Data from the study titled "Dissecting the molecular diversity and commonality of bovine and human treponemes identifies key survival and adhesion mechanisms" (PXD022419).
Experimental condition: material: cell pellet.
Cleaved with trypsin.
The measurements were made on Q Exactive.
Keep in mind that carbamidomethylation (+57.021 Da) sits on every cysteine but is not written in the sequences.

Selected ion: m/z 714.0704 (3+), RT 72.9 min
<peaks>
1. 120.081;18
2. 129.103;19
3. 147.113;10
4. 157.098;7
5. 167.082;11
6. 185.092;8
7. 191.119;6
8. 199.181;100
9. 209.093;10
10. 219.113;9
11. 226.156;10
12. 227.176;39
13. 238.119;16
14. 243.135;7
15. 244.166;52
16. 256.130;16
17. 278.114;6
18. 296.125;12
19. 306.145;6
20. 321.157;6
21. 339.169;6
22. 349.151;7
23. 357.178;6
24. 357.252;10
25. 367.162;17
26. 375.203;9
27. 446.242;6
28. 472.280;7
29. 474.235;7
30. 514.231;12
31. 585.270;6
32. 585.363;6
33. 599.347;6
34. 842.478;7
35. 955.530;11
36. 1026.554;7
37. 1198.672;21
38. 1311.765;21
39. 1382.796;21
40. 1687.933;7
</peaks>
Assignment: IIEPSAFALNELEKLDLPK
Probability: 0.99
Mods: none
Chemical formula: C99H162N22O30
Monoisotopic mass: 2139.1827 Da
Precursor error: +3.1 ppm
Bond coverage: 10 of 18
Neutral mass: 2139.189 Da
Stretches of unproven order: E3-P4, S5-F7, N10-K14
What each peak is: [(120.081, "immonium F"), (129.103, "y1-H2O+"), (147.113, "y1+"), (157.098, "PS-CO internal"), (167.082, "PS-H2O internal"), (185.092, "PS internal"), (191.119, "AF-CO internal"), (199.181, "a2+"), (219.113, "AF internal"), (226.156, "y2-H2O+"), (227.176, "b2+"), (238.119, "PSA-H2O internal"), (243.135, "IE internal"), (244.166, "y2+"), (256.130, "PSA internal"), (306.145, "SAF internal"), (339.169, "LNE-H2O internal"), (357.178, "LNE internal"), (357.252, "y3+"), (446.242, "FALN internal"), (472.280, "y4+"), (474.235, "PSAFA internal"), (585.363, "y5+"), (1198.672, "y10+"), (1311.765, "y11+"), (1382.796, "y12+"), (1687.933, "y15+")]